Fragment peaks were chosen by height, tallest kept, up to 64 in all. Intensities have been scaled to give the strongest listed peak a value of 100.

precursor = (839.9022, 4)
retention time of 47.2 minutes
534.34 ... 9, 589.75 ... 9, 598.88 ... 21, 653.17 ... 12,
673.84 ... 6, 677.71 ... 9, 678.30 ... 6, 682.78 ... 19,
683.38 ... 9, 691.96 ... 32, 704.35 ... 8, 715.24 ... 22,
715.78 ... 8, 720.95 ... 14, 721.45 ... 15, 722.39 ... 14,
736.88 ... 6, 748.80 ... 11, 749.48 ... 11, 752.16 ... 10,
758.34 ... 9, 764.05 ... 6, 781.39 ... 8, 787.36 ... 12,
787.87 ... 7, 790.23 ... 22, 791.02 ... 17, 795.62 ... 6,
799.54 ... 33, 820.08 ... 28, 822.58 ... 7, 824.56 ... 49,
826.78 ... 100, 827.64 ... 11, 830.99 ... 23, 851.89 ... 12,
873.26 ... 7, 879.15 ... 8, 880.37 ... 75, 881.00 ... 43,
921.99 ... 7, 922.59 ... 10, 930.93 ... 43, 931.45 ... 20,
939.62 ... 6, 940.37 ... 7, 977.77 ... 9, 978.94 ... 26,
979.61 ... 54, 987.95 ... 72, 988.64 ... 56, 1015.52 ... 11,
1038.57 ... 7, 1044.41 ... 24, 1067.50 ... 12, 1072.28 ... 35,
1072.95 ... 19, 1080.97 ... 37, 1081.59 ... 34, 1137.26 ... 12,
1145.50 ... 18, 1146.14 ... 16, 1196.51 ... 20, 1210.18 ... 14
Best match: AHSILTVSEEEWNTGETYTCVVAHEALPNR (90%)
PTMs: none
Mass error: +0.5 ppm
Bond coverage: 10 of 29
Species: Homo sapiens
Neutral mass: 3355.580 Da
Cleavage: one end was not made by the enzyme
Residues whose order the peaks leave open: A1-V7, S8-E9, Y18-R30
Peak identities:
534.34 b10(2+)
598.88 b11(2+)
691.96 b12(2+)
704.35 b7-H2O
736.88 y13(2+)
748.80 b13(2+)
781.39 a8
787.36 y14(2+)
799.54 b14(2+)
851.89 y15(2+)
879.15 y23(3+)
880.37 y16(2+)
921.99 y17-H2O(2+)
930.93 y17(2+)
987.95 y18(2+)
1067.50 b10
1080.97 y19(2+)
1145.50 y20(2+)
1196.51 b11
1210.18 y21(2+)

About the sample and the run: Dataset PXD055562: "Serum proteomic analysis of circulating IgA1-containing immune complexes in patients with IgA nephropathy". The analysed material came from Homo sapiens. The digest was prepared with trypsin. Which instrument? LTQ Orbitrap Velos. Fragment masses are of low resolution, good to about 0.5 m/z.